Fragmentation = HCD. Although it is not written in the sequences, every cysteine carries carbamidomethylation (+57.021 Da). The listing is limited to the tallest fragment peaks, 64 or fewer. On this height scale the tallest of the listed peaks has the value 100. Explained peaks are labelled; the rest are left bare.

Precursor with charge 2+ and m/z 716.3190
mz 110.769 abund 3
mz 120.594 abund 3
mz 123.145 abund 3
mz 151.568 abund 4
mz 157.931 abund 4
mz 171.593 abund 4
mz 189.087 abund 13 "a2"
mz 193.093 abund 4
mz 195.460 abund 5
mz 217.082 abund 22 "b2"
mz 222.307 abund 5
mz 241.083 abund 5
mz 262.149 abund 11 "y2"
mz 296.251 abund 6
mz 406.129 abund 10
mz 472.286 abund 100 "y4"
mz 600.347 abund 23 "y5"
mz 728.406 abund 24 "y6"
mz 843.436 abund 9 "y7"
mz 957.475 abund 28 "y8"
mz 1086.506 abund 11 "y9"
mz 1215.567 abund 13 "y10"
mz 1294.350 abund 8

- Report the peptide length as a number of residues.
  Its length is 12 residues.

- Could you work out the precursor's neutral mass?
  Computed: 1430.623 Da. Method: (m/z − 1.00728) × 2.

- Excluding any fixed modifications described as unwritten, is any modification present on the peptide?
  Negative.

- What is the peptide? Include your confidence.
  1) SEEENDQQPLSR | near certain